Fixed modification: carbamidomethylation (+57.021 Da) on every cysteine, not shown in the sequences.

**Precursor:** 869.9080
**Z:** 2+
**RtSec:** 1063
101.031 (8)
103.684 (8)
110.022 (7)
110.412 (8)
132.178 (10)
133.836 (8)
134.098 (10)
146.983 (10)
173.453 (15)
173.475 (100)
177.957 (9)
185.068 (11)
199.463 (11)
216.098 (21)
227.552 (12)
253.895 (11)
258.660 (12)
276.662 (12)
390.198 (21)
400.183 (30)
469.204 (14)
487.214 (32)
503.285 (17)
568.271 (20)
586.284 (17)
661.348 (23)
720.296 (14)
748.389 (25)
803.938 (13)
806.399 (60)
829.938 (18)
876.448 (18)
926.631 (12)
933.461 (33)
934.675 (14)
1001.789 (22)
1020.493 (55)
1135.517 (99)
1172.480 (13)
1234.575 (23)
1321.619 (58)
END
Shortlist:
- NTTTSVDSGQSGTLENK (confidence 0.99)
Modified residues: none | Theoretical neutral mass: 1737.8017 Da | Mass error: -0.1 ppm | Cleavages seen: 11 of 16 | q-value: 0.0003 | Protein's organism: Schizosaccharomyces japonicus | Neutral mass: 1737.801 Da | Order taken from the database: N1-T2, G12-T13, E15-K17
Ion assignments:
216.098  b2
390.198  y3
400.183  b4-18
487.214  b5-18
503.285  y4
568.271  y11^2
586.284  b6-18
661.348  y6
748.389  y7
876.448  y8
933.461  y9
1020.493  y10
1135.517  y11
1234.575  y12
1321.619  y13

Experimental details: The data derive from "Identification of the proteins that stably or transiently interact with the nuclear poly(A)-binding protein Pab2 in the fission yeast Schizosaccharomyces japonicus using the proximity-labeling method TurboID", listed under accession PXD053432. The sample under study is from Schizosaccharomyces japonicus. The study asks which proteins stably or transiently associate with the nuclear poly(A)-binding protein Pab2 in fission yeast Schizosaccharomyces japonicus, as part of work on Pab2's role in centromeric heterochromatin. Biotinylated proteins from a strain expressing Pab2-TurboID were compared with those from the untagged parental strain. Sample conditions: material: vegetative cells; genotype: Pab2-TurboID fusion; treatment: bait: Pab2-TurboID proximity labeling; extract: streptavidin enrichment of biotinylated proteins. Proteolysis was carried out with trypsin. The spectra come from Orbitrap Fusion, and fragmentation was by HCD.